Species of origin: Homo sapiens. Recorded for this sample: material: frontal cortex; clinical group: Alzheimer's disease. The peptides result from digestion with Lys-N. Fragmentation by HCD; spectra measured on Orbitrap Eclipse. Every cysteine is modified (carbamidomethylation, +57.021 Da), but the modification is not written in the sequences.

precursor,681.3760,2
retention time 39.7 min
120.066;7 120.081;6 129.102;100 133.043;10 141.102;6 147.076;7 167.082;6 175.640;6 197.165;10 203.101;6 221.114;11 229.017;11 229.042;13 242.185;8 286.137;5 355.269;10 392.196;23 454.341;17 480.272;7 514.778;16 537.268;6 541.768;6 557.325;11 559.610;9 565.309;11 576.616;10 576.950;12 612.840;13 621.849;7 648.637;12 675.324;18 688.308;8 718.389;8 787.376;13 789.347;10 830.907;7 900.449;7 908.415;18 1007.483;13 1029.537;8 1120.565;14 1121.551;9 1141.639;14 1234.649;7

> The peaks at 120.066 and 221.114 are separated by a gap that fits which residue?
A residue mass of 101.048, that of threonine (T), matches the observed gap of 101.048.

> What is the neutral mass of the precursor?
(m/z − 1.00728) × 2 = 1360.737 Da.

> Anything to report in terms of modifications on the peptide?
The answer is no.

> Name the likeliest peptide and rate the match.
{"KLLVGNKCDLTT": "firm"}

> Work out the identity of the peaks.
120.066: y1+ | 221.114: y2+ | 908.415: y8+ | 1007.483: y9+ | 1120.565: y10+ | 242.185: b2+ | 355.269: b3+ | 454.341: b4+ | 514.778: b9++ | 1141.639: b10+ | 621.849: b11++ | 203.101: y2-H2O+ | 612.840: b11-H2O++ | 133.043: C(cam) immonium

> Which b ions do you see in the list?
b2, b3, b4, b9, b10 and b11.

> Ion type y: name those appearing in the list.
y1, y2, y8, y9 and y10.

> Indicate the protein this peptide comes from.
Ras-related protein Rab-1A (RAB1A, P62820), residues 119 to 130.

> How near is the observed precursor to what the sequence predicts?
With a calculated m/z of 681.3765, the error comes to -0.7 ppm.